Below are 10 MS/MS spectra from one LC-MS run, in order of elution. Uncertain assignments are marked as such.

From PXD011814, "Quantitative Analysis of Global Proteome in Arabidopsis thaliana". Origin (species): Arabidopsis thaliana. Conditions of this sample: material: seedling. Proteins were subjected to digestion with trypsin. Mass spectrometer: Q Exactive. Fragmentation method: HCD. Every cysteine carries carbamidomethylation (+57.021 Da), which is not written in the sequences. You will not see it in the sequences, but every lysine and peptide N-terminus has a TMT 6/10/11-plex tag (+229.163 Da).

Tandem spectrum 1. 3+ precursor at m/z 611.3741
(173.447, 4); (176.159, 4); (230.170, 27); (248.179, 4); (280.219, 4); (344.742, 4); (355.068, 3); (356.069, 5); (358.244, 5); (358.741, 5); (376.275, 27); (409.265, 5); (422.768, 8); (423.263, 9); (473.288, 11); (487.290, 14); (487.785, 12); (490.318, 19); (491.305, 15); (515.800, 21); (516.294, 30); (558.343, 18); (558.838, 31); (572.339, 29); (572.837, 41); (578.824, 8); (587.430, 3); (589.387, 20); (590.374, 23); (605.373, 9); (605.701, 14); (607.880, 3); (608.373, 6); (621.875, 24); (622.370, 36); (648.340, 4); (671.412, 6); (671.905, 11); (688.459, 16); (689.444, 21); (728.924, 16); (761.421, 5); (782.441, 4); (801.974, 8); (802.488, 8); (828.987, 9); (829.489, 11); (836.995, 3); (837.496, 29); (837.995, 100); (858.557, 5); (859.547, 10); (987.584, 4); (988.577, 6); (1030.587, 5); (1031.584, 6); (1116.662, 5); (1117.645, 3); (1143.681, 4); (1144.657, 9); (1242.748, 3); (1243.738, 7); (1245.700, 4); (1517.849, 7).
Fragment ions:
y1 +K	376.28
y2 +N(deam)	491.31
y3 +V	590.37
y4 +V	689.44
y6 +GI	859.55
y7 +E	988.58
y8 +E	1117.65
y9 +Q	1245.70
b1 +K	587.43
b2^2 +Q	358.24
b3^2 +E	422.77
b4^2 +E	487.29
b5 +G	1030.59
b5^2	515.80
b6 +I	1143.68
b6^2	572.34
b7 +V	1242.75
b7^2	621.88
b8^2 +V	671.41
b9^2 +N(deam)	728.92
precursor-H2O^3	605.37
precursor-NH3^3	605.70
tag ion	230.17
b6^2 13C	572.84
b5 13C	1031.58
Proposed peptides:
1. KQEEGIVVN(deam)K (0.55)
2. KQ(deam)EEGIVVNK (0.05)
3. something unlisted (0.40)
The site of the modification is ambiguous.

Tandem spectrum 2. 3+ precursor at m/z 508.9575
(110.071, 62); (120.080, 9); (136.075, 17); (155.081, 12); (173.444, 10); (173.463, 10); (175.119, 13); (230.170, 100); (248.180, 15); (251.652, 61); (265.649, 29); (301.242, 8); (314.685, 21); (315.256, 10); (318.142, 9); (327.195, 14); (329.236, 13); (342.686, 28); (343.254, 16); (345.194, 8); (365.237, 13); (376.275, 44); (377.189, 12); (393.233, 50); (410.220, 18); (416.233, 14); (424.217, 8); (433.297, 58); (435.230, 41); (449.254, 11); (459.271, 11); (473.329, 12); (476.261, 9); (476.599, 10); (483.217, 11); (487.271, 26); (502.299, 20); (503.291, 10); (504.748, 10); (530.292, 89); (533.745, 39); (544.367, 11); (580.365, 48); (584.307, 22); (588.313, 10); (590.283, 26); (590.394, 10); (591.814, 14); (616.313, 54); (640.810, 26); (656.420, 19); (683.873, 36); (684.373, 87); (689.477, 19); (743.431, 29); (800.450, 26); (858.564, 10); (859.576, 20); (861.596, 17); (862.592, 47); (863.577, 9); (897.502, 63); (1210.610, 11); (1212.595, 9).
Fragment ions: nothing assigned
Proposed peptides: no reliable match

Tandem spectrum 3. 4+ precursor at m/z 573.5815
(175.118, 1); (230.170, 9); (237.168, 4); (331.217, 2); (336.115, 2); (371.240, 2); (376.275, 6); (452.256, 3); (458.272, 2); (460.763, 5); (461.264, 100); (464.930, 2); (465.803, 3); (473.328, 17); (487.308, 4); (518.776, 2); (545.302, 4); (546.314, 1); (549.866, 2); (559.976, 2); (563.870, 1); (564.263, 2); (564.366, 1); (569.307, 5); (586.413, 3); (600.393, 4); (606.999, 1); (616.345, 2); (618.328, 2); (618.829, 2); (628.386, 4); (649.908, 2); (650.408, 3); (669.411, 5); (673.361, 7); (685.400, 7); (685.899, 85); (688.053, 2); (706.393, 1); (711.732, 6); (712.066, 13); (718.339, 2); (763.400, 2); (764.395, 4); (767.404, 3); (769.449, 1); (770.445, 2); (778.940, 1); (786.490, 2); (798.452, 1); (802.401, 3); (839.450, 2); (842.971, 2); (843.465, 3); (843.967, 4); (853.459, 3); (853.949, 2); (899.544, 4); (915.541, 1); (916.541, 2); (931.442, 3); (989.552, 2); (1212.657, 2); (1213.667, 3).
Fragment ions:
y1 +K	376.28
y2 +P	473.33
y2^2	237.17
y3 +L	586.41
y6^2 +PSE(na)	461.26
y7^2 +D	518.78
b1 +T	331.22
b4^2 +IEK	465.80
b6^2 +PV	563.87
b7^2 +E	628.39
b8^2 +D	685.90
b11^2 +PSE(na)	853.46
y6-H2O^2	452.26
int(PSE(na))	336.12
int(EK)	487.31
int(IEK)	600.39
tag ion	230.17
b6^2 13C	564.37
Proposed peptides:
1. TIEKPVEDPSELPK and a sodium ion in place of a proton (+21.982 Da), position not fixed by the fragments (0.90)

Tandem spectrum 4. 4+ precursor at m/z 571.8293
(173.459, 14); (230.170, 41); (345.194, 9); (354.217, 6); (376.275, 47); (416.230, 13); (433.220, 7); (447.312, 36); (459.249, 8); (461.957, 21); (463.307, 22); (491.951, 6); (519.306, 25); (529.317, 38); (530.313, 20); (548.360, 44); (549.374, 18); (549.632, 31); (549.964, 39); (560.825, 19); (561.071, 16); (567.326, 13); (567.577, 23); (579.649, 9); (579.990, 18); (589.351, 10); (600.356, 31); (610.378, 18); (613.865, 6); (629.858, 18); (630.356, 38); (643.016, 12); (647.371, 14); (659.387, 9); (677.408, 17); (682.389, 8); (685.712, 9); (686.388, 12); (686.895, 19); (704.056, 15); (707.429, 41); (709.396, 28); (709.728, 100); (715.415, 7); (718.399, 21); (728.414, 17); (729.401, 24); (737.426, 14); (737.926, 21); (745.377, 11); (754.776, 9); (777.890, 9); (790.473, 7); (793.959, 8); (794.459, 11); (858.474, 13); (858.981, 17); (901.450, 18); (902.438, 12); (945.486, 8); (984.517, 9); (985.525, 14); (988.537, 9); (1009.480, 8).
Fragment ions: nothing assigned
Proposed peptides: no peptide assigned

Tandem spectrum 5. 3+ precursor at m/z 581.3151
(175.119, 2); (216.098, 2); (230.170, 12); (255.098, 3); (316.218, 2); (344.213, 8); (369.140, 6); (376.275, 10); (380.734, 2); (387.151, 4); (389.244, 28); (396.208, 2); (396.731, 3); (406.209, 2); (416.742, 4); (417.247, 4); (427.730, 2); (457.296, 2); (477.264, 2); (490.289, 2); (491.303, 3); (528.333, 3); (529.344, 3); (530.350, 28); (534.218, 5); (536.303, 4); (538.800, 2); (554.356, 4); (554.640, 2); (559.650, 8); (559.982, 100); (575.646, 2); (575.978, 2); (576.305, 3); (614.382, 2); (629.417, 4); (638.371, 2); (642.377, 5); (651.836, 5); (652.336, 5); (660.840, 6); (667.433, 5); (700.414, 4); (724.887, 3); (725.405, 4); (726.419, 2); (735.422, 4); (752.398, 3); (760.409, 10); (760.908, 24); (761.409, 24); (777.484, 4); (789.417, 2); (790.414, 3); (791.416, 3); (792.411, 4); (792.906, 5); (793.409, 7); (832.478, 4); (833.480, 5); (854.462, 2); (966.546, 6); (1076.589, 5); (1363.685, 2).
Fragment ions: nothing assigned
Proposed peptides: unidentified

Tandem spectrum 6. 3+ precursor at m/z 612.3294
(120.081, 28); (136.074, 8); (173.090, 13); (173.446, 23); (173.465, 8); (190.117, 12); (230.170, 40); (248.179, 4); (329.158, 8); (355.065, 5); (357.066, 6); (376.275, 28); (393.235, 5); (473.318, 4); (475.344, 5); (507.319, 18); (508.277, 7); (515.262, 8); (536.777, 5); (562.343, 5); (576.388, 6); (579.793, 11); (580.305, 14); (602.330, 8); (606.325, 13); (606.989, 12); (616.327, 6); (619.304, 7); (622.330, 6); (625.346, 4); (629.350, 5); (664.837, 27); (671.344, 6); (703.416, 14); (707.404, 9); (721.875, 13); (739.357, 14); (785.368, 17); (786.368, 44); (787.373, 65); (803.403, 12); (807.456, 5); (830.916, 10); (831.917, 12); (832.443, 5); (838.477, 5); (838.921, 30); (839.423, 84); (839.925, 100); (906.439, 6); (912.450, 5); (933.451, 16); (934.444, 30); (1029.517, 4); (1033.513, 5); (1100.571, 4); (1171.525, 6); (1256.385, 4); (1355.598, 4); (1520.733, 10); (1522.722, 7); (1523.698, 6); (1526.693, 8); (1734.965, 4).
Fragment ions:
y1 +K	376.28
y2 +M	507.32
y7	1029.52
y7^2	515.26
y11^2	721.88
b1 +Y	393.24
b4 +SQV	707.40
precursor-H2O^3	606.33
immonium Y	136.07
tag ion	230.17
Proposed peptides:
1. YSQVVSNALDMK, carrying a sodium ion in place of a proton (+21.982 Da) at an undetermined site (0.40)
2. something unlisted (0.60)

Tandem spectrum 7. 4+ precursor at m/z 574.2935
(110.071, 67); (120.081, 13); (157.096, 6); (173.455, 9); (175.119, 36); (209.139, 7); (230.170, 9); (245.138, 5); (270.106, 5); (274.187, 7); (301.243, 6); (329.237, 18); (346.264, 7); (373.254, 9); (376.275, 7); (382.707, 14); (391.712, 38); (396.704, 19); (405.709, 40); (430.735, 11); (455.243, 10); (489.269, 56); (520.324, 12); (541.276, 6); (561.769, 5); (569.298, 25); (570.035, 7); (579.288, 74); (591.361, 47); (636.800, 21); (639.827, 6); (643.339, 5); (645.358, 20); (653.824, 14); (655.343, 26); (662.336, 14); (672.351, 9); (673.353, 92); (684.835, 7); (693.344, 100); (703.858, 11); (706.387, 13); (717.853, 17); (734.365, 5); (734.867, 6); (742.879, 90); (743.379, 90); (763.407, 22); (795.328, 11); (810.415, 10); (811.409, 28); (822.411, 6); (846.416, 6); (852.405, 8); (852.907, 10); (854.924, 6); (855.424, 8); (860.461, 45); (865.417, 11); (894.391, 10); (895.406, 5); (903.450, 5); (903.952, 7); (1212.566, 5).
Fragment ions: nothing assigned
Proposed peptides: not identified

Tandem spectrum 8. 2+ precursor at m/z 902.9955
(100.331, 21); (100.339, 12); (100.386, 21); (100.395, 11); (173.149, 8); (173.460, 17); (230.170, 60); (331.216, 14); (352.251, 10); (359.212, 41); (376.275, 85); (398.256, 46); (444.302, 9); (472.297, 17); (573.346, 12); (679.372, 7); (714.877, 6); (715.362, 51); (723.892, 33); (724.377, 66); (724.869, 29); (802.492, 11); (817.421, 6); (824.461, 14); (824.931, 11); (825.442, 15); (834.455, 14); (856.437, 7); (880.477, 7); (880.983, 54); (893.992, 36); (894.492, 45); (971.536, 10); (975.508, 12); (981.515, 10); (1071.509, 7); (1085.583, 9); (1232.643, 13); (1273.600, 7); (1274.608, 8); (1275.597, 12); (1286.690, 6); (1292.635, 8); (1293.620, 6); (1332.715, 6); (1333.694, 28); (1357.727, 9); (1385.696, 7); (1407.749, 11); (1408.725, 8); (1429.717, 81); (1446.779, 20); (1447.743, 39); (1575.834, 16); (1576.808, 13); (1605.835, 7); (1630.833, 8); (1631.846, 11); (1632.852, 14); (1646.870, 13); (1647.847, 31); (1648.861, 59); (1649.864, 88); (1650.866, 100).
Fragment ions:
y1 +K	376.28
y5	824.46
y6 +F	971.54
y7 +N	1085.58
y8 +F	1232.64
y9 +T	1333.69
y10 +I	1446.78
y10^2	723.89
b1 +E	359.21
b2 +I	472.30
b3 +T	573.35
b5 +FN	834.46
b6 +F	981.52
b10	1429.72
b5-NH3	817.42
a1	331.22
a2	444.30
precursor-H2O^2	893.99
precursor-NH3^2	894.49
tag ion	230.17
Proposed peptides:
1. EITFNFPTIDK with a sodium ion in place of a proton (+21.982 Da); the site is not settled (0.90)
Protein's organism: Arabidopsis thaliana

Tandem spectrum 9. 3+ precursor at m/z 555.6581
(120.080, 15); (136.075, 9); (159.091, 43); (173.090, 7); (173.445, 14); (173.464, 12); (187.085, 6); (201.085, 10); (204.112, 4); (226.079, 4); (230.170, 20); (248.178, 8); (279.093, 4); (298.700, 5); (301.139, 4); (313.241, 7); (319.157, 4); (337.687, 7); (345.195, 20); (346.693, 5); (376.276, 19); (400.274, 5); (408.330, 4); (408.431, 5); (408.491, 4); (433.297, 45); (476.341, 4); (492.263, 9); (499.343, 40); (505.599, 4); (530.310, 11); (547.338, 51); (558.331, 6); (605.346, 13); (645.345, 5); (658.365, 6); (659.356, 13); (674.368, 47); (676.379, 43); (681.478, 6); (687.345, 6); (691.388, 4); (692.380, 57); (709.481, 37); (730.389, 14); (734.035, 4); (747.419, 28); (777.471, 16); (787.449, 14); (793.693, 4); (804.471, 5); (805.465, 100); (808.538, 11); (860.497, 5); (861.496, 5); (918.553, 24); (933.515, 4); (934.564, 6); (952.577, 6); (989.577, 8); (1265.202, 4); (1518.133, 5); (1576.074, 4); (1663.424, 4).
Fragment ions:
y1 +K	376.28
y2 +G	433.30
y3 +N	547.34
y4 +E	676.38
y5 +A	747.42
y6 +L	860.50
b1 +N(deam)	345.20
b2 +F	492.26
b3 +L	605.35
b4 +S	692.38
b5 +L	805.47
b6 +L	918.55
b7 +A	989.58
y3-NH3	530.31
y4-H2O	658.37
y4-NH3	659.36
y5-NH3	730.39
b4-H2O	674.37
b5-H2O	787.45
a5	777.47
int(AE-CO)	173.09
int(AE)	201.09
immonium F	120.08
tag ion	230.17
Proposed peptides:
1. N(deam)FLSLLAENGK (0.99)
Modified residues: deamidation on N1; Elemental formula: C70[13C]8H127N15[15N]2O22; Monoisotopic mass: 1663.9551 Da; Precursor error: -1.6 ppm; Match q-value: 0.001; Stretches of unproven order: none

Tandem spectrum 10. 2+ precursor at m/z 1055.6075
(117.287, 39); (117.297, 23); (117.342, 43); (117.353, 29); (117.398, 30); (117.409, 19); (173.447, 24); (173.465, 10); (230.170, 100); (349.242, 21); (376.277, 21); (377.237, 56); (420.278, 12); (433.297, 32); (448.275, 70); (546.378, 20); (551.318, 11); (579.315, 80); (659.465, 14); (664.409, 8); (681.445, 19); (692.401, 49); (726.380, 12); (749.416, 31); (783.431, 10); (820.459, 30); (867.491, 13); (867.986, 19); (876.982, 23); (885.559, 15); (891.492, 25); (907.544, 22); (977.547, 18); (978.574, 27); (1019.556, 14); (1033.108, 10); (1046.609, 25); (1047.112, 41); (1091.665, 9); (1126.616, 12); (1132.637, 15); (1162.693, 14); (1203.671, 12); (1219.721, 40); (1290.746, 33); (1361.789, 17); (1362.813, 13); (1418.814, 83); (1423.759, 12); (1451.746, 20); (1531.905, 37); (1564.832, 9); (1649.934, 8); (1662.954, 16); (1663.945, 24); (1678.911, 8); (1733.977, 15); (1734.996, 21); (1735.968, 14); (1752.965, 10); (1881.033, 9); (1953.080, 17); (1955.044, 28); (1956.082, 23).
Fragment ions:
y1 +K	376.28
y2 +G	433.30
y3 +L	546.38
y4 +I	659.47
y6 +PE(na)	907.54
y7 +A	978.57
y8 +I	1091.67
y9 +A	1162.69
y10 +G	1219.72
y11 +A	1290.75
y12 +A	1361.79
y13 +G	1418.81
y14 +L	1531.91
y15 +M	1662.95
y16 +A	1733.98
y16^2	867.49
b1 +F	377.24
b2 +A	448.28
b3 +M	579.32
b4 +L	692.40
b5 +G	749.42
b6 +A	820.46
b7 +A	891.49
b9 +GA	1019.56
b10 +I	1132.64
b11 +A	1203.67
b13 +PE(na)	1451.75
b14 +I	1564.83
a1	349.24
a2	420.28
a3	551.32
a13	1423.76
precursor-H2O^2	1046.61
precursor-NH3^2	1047.11
tag ion	230.17
y16^2 13C	867.99
y15 13C	1663.95
Proposed peptides:
1. FAMLGAAGAIAPEILGK + a sodium ion in place of a proton (+21.982 Da) (site open) (0.90)